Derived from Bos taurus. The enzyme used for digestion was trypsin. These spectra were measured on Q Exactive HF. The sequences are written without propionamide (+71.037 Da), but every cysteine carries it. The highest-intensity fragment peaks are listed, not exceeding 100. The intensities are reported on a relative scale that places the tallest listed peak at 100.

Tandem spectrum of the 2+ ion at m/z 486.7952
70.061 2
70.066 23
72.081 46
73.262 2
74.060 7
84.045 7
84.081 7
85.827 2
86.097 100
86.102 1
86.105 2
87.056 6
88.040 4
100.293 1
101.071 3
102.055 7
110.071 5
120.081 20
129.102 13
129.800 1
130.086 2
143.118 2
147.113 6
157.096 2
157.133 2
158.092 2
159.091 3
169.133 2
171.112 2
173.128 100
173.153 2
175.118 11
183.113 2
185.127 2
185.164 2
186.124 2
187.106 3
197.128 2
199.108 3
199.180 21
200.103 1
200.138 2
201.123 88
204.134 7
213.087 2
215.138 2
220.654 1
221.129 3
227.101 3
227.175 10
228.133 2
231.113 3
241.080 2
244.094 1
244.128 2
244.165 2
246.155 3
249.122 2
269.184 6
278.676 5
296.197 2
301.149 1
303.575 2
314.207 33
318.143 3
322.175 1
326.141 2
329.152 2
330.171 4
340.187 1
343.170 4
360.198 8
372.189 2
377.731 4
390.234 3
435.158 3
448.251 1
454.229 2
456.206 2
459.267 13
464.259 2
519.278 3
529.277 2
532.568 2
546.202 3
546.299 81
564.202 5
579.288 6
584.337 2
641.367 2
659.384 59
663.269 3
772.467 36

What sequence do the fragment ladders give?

A neutral mass of 971.576 Da follows from the precursor at m/z 486.7952 with charge 2+.

y series, read from the C-terminus, beginning at water plus a proton (19.018):
y1 175.118: +156.100 = R
y2 246.155: +71.037 = A
y3 360.198: +114.043 = N
y4 459.267: +99.069 = V
y5 546.299: +87.032 = S
y6 659.384: +113.085 = L/I
y7 772.467: +113.083 = L/I
Going from the last y ion to the whole peptide (MH+): 200.12 = possibly L/I + S, or T + V

b ladder, starting at 1.007 for a proton, read from the N-terminus:
b2 201.123: +200.116 = possibly L/I + S, or T + V
b3 314.207: +113.084 = L/I

So far the sequence reads <200.116>LLSVNAR, with masses in place of the unread parts. I and L are not distinguished.

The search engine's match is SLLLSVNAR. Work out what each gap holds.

200.116 = SL (calculated 200.116)
Calculated mass 971.576 Da; observed 971.576 Da.

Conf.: 99%
Fragment annotation: 72.081 immonium V, 86.097 immonium L/I, 87.056 immonium N, 158.092 y1-NH3, 173.128 a2, 175.118 y1, 183.113 b2-H2O, 187.106 SV internal, 199.180 LL-CO internal, 201.123 b2, 227.175 LL internal, 246.155 y2, 296.197 b3-H2O, 301.149 SVN internal, 314.207 b3, 343.170 y3-NH3, 360.198 y3, 372.189 SVNA internal, 377.731 y7-H2O 2+, 459.267 y4, 529.277 y5-NH3, 546.299 y5, 641.367 y6-H2O, 659.384 y6, 772.467 y7